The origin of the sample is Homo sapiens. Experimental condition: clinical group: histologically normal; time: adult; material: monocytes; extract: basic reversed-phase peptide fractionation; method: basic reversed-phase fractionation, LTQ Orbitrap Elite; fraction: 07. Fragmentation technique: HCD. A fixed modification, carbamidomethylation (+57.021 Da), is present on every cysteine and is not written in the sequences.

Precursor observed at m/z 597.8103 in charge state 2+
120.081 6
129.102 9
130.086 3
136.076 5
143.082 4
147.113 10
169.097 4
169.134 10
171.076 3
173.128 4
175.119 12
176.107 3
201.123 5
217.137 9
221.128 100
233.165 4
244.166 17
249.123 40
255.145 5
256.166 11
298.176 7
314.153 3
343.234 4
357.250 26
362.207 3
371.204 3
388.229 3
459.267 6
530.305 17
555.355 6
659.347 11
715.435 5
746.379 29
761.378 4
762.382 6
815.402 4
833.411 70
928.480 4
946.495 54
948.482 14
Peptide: TFLSSEAANVR
Confidence in the match: 99%
Alternative assignments: none
Formula: C51H83N15O18
Monoisotopic mass: 1193.6041 Da
Protein match: Tumor necrosis factor alpha-induced protein 2 (TNFAIP2, Q03169)
Location: 319-329
Assigned peaks: 175.119 = y1, 388.229 = y3, 459.267 = y4, 530.305 = y5, 659.347 = y6, 746.379 = y7, 833.411 = y8, 946.495 = y9, 249.123 = b2, 362.207 = b3, 371.204 = y3-NH3, 815.402 = y8-H2O, 928.480 = y9-H2O, 221.128 = a2, 143.082 = int AA, 173.128 = int LS-CO, 201.123 = int LS, 120.081 = imm. F